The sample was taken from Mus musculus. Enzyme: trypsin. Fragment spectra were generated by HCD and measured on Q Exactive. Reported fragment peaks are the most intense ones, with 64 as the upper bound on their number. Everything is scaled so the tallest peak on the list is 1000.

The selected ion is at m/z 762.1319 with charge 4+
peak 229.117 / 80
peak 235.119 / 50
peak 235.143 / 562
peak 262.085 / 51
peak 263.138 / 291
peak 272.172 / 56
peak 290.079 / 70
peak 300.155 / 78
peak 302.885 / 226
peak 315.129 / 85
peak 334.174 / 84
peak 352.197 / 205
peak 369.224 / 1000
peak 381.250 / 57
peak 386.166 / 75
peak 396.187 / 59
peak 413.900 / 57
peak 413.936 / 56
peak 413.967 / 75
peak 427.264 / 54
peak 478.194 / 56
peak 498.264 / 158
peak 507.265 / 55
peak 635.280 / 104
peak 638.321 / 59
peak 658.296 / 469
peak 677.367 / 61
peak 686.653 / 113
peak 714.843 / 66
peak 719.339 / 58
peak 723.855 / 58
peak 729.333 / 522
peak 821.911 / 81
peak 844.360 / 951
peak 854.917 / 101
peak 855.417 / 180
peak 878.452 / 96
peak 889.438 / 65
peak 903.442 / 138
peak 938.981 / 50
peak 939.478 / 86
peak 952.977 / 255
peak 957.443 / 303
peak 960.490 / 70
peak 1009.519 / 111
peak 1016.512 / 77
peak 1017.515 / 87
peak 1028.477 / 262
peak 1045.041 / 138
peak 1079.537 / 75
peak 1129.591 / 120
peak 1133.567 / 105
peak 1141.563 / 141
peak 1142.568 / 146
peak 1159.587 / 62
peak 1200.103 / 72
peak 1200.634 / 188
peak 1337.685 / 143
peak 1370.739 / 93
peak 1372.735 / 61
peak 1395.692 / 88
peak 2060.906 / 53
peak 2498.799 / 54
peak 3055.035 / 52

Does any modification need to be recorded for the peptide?
Yes, as follows: carbamidomethylation on C25.

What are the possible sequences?
VYAENAAGIGKPSHPSEPVLAIDAC(cam)EPPR (0.99)

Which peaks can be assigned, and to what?
369.22 -> y3, 844.36 -> y7, 235.14 -> a2, 729.33 -> y6, 658.30 -> y5, 957.44 -> y8, 263.14 -> b2, 1028.48 -> y9, 952.98 -> b19++, 352.20 -> y3-NH3, 855.42 -> b17++ M+1, 498.26 -> y4, 1142.57 -> y10 M+1, 1337.69 -> y12, 1141.56 -> y10, 903.44 -> b18++, 1045.04 -> b21++, 1009.52 -> b20++, 635.28 -> internal-PSHPSE, 854.92 -> b17++, 1395.69 -> b14, 315.13 -> internal-AEN, 334.17 -> b3, 229.12 -> internal-ID, 300.16 -> internal-AID, 386.17 -> internal-AENA, 290.08 -> internal-C(cam)E, 889.44 -> b9, 719.34 -> b7, 381.25 -> internal-PVLA, 478.19 -> internal-YAEN, 272.17 -> y2, 262.09 -> internal-C(cam)E-CO, 235.12 -> internal-HP

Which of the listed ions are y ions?
y2, y3, y4, y5, y6, y7, y8, y9, y10 and y12.

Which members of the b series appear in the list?
b2, b3, b7, b9, b14, b17, b18, b19, b20 and b21.

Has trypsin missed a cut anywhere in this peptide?
The peptide contains none.

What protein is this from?
Titin (Ttn, A2ASS6), residues 28533 to 28561.